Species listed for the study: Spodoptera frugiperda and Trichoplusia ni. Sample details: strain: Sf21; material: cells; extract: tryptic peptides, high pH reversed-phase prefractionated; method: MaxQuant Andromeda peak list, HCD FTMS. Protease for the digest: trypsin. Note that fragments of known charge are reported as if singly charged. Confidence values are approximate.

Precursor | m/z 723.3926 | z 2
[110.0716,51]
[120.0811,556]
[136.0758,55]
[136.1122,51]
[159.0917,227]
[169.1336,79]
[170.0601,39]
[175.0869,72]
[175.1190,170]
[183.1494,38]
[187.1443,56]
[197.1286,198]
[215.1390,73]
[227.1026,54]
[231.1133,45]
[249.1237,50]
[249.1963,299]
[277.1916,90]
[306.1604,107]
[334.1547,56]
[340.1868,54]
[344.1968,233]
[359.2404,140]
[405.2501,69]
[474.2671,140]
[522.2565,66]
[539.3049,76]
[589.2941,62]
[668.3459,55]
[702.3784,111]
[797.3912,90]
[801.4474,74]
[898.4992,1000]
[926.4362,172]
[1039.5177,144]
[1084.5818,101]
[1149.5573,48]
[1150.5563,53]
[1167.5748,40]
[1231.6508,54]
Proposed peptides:
1. LTFWPVIDDAIR (confidence 99%)
PTMs: none | Calculated mass: 1444.7715 Da | Precursor error: -0.6 ppm | Share of listed intensity explained: 67% | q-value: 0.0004 | Measured neutral mass: 1444.771 Da | Stretches of unproven order: L1-T2, A10-I11
Interpreted peaks:
y1+ 175.12
y3+ 359.24
y4+ 474.27
y5+ 589.29
y6+ 702.38
y7+ 801.45
y8+ 898.50
y9+ 1084.58
y10+ 1231.65
b2+ 215.14
b2-H2O+ 197.13
b3-H2O+ 344.20
a2+ 187.14
internal TF-H2O 231.11
internal TF 249.12
internal FW-CO 306.16
internal FW 334.15
immonium F 120.08
immonium W 159.09